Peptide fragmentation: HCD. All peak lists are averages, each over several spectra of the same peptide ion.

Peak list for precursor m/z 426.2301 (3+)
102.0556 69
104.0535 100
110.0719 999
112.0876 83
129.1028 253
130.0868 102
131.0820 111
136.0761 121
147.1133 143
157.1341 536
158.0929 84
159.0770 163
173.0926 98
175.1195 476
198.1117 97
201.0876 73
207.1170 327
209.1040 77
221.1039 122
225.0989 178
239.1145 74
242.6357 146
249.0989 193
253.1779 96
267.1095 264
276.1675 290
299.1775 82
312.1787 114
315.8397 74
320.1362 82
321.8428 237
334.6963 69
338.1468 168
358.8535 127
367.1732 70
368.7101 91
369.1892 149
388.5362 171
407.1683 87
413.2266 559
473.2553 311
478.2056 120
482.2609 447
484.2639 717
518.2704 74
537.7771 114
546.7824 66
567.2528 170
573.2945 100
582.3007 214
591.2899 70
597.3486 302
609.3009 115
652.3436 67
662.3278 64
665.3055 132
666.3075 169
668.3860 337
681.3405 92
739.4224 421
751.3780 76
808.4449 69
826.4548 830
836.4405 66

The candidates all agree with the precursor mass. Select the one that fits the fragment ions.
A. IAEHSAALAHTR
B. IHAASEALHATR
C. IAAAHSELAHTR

It's A: IAEHSAALAHTR.

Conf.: 99%
Assigned peaks: 175.1195 = y1, 276.1675 = y2, 413.2266 = y3, 207.1170 = y3++, 484.2639 = y4, 242.6357 = y4++, 597.3486 = y5, 299.1775 = y5++, 668.3860 = y6, 334.6963 = y6++, 739.4224 = y7, 826.4548 = y8, 482.2609 = y9++, 321.8428 = y9+++, 546.7824 = y10++, 582.3007 = y11++, 388.5362 = y11+++, 609.3009 = b6, 158.0929 = y1-NH3, 198.1117 = y3-H2O++, 808.4449 = y8-H2O, 473.2553 = y9-H2O++, 537.7771 = y10-H2O++, 573.2945 = y11-H2O++, 591.2899 = b6-H2O, 662.3278 = b7-H2O, 157.1341 = a2, 131.0820 = int SA-CO, 159.0770 = int SA, 173.0926 = int AE-CO, 201.0876 = int AE, 209.1040 = int AH, 221.1039 = int HT-H2O, 225.0989 = int HS, 239.1145 = int HT, 249.0989 = int EH-H2O, 267.1095 = int EH, 320.1362 = int AEH-H2O, 338.1468 = int AEH, 367.1732 = int HSAA, 102.0556 = immonium E, 110.0719 = immonium H, 112.0876 = immonium R-NH3